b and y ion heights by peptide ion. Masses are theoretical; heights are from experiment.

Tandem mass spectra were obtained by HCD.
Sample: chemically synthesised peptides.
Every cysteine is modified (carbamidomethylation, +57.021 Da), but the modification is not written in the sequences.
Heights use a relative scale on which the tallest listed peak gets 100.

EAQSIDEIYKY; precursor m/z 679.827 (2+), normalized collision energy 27
peak_mz 182.081; ab 17; id y1
peak_mz 201.087; ab 11; id b2
peak_mz 310.176; ab 75; id y2
peak_mz 329.146; ab 16; id b3
peak_mz 416.178; ab 8; id b4
peak_mz 472.242; ab 1; id y7(2+)
peak_mz 473.239; ab 54; id y3
peak_mz 529.262; ab 2; id b5
peak_mz 579.787; ab 15; id y9(2+)
peak_mz 586.324; ab 17; id y4
peak_mz 615.306; ab 2; id y10(2+)
peak_mz 644.289; ab 2; id b6
peak_mz 715.366; ab 17; id y5
peak_mz 773.331; ab 5; id b7
peak_mz 830.393; ab 94; id y6
peak_mz 886.415; ab 6; id b8
peak_mz 943.477; ab 38; id y7
peak_mz 1030.509; ab 100; id y8
peak_mz 1049.479; ab 4; id b9
peak_mz 1158.568; ab 17; id y9
peak_mz 1229.605; ab 3; id y10

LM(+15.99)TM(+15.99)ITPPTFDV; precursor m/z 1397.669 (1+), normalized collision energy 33
peak_mz 261.127; ab 4; id b2
peak_mz 362.174; ab 8; id b3
peak_mz 380.182; ab 2; id y3
peak_mz 481.229; ab 1; id y4
peak_mz 509.210; ab 5; id b4
peak_mz 578.282; ab 11; id y5
peak_mz 622.294; ab 1; id b5
peak_mz 675.335; ab 100; id y6
peak_mz 776.383; ab 3; id y7

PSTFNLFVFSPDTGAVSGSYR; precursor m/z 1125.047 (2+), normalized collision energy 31
peak_mz 175.119; ab 10; id y1
peak_mz 185.092; ab 5; id b2
peak_mz 286.140; ab 10; id b3
peak_mz 338.182; ab 3; id y2
peak_mz 433.208; ab 8; id b4
peak_mz 482.236; ab 5; id y4
peak_mz 547.251; ab 21; id b5
peak_mz 569.268; ab 13; id y5
peak_mz 660.335; ab 34; id b6
peak_mz 668.336; ab 6; id y6
peak_mz 739.373; ab 4; id y7
peak_mz 796.395; ab 6; id y8
peak_mz 807.404; ab 15; id b7
peak_mz 897.442; ab 40; id y9
peak_mz 906.472; ab 10; id b8
peak_mz 1012.469; ab 4; id y10
peak_mz 1053.540; ab 4; id b9
peak_mz 1109.522; ab 64; id y11
peak_mz 1196.554; ab 65; id y12
peak_mz 1343.623; ab 100; id y13
peak_mz 1442.691; ab 53; id y14
peak_mz 1589.759; ab 43; id y15
peak_mz 1702.844; ab 9; id y16
peak_mz 1816.886; ab 7; id y17
peak_mz 1963.955; ab 2; id y18

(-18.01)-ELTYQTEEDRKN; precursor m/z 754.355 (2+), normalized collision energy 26
peak_mz 133.061; ab 7; id y1
peak_mz 225.123; ab 2; id b2
peak_mz 261.156; ab 8; id y2
peak_mz 326.171; ab 32; id b3
peak_mz 417.257; ab 42; id y3
peak_mz 446.212; ab 4; id y7(2+)
peak_mz 489.234; ab 29; id b4
peak_mz 510.241; ab 23; id y8(2+)
peak_mz 532.284; ab 19; id y4
peak_mz 591.773; ab 45; id y9(2+)
peak_mz 617.293; ab 17; id b5
peak_mz 642.297; ab 36; id y10(2+)
peak_mz 661.326; ab 31; id y5
peak_mz 688.328; ab 4; id b11(2+)
peak_mz 698.839; ab 2; id y11(2+)
peak_mz 718.341; ab 21; id b6
peak_mz 790.369; ab 43; id y6
peak_mz 847.383; ab 3; id b7
peak_mz 891.417; ab 100; id y7
peak_mz 976.426; ab 2; id b8
peak_mz 1019.475; ab 41; id y8
peak_mz 1182.539; ab 9; id y9
peak_mz 1247.554; ab 9; id b10
peak_mz 1283.586; ab 2; id y10
peak_mz 1375.649; ab 6; id b11

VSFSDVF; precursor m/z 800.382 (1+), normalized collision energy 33
peak_mz 166.086; ab 8; id y1
peak_mz 187.108; ab 63; id b2
peak_mz 265.155; ab 17; id y2
peak_mz 334.176; ab 11; id b3
peak_mz 421.208; ab 50; id b4
peak_mz 536.235; ab 100; id b5
peak_mz 635.304; ab 10; id b6

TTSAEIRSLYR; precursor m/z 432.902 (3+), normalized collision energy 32
peak_mz 175.119; ab 7; id y1
peak_mz 203.103; ab 7; id b2
peak_mz 338.182; ab 3; id y2
peak_mz 347.703; ab 1; id y5(2+)
peak_mz 404.245; ab 27; id y6(2+)
peak_mz 451.266; ab 2; id y3
peak_mz 468.767; ab 9; id y7(2+)
peak_mz 504.285; ab 16; id y8(2+)
peak_mz 538.298; ab 7; id y4
peak_mz 547.801; ab 100; id y9(2+)
peak_mz 598.325; ab 28; id y10(2+)

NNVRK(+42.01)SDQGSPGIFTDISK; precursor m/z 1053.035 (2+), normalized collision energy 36
peak_mz 147.113; ab 20; id y1
peak_mz 229.093; ab 9; id b2
peak_mz 234.145; ab 69; id y2
peak_mz 347.229; ab 20; id y3
peak_mz 462.256; ab 19; id y4
peak_mz 484.263; ab 9; id b4
peak_mz 563.304; ab 21; id y5
peak_mz 613.300; ab 10; id b11(2+)
peak_mz 710.372; ab 27; id y6
peak_mz 856.427; ab 100; id b7
peak_mz 977.530; ab 23; id y9
peak_mz 984.486; ab 10; id b8
peak_mz 1041.507; ab 11; id b9
peak_mz 1128.539; ab 93; id b10
peak_mz 1282.613; ab 26; id b12
peak_mz 1395.698; ab 20; id b13
peak_mz 1758.841; ab 25; id b16